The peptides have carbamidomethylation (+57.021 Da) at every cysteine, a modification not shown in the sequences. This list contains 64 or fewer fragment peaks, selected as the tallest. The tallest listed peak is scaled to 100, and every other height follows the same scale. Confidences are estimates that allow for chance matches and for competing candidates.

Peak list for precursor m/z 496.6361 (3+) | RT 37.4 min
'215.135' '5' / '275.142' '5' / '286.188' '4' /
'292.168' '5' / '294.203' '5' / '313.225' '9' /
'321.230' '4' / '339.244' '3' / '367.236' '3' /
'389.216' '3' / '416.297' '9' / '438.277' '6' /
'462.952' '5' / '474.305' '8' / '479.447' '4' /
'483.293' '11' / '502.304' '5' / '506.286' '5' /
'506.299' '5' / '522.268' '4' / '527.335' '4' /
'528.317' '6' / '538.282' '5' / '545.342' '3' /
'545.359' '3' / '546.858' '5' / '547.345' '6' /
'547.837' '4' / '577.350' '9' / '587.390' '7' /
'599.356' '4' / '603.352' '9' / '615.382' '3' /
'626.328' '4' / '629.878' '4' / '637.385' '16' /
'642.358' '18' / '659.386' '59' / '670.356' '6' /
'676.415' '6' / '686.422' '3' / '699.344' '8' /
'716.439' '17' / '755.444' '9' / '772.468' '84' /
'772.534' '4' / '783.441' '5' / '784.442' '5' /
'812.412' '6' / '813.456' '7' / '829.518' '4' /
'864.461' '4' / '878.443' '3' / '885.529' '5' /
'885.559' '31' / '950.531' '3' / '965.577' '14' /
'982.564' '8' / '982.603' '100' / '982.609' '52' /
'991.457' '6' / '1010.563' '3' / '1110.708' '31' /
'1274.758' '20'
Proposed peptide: TIYKPILNELKR
Probability: 99%
Close rivals: none
Molecular formula: C69H118N18O18
Calculated monoisotopic mass: 1486.8871 Da
Explained intensity: 65%
Bonds covered: 9 of 11
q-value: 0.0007
Order not shown by the fragments: L10-R12
Assignments: b2 at 215.135, y2-NH3 at 286.188, int. YK at 292.168, int. YKP at 389.216, y3 at 416.297, y11+++ at 462.952, y8-NH3++ at 483.293, int. IYKP at 502.304, b4 at 506.299, y4-H2O at 527.335, y4-NH3 at 528.317, y4 at 545.342, y9-H2O++ at 546.858, y9-NH3++ at 547.345, b5 at 603.352, y10++ at 637.385, y5-NH3 at 642.358, y5 at 659.386, b6 at 716.439, y6-NH3 at 755.444, y6 at 772.468, b7 at 829.518, y7 at 885.559, y8-NH3 at 965.577, y8 at 982.603, y9 at 1110.708

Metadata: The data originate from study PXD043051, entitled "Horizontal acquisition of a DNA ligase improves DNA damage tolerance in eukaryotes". The sample material stems from Adineta vaga. Experimental condition: material: whole animal soluble protein extract. Protein cleavage by trypsin. Spectra were acquired on timsTOF Pro.